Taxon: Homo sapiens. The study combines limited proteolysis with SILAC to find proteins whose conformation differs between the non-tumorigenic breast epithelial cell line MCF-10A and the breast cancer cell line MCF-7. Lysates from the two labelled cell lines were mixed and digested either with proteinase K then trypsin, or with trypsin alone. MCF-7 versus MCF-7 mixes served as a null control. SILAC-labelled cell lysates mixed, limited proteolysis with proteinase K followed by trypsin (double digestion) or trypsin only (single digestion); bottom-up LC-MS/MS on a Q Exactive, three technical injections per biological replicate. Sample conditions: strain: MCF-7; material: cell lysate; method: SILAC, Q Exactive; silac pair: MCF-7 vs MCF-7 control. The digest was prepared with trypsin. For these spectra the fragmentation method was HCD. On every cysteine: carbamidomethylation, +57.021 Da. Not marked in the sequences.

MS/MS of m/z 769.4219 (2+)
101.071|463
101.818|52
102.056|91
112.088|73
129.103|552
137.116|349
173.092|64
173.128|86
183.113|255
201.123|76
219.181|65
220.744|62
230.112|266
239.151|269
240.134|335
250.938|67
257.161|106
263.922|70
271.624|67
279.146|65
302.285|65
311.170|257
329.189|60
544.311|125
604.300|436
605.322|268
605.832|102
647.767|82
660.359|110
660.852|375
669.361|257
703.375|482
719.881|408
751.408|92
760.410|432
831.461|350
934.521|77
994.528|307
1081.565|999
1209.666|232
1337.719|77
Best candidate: VTQKSYKVSTSGPR [confident]
Calculated mass: 1536.8260 Da
Precursor mass error: +2.1 ppm
Explained intensity: 73%
Organism: Homo sapiens
Order not fixed by the main ion series: Q3-K4, S9-S11, G12-R14
Fragment ions: immonium Q at 101.071, immonium R-NH3 at 112.088, a2 at 173.128, b2-H2O at 183.113, b2 at 201.123, int(TQ) at 230.112, int(QK) at 257.161, b3-H2O at 311.170, y3 at 329.189, b5 at 544.311, y6 at 604.300, b11²⁺ at 605.322, y12-H2O²⁺ at 660.359, y12-NH3²⁺ at 660.852, y12²⁺ at 669.361, y7 at 703.375, y13²⁺ at 719.881, precursor-H2O²⁺ at 760.410, y8 at 831.461, b8 at 934.521, y9 at 994.528, y10 at 1081.565, b11 at 1209.666, y12 at 1337.719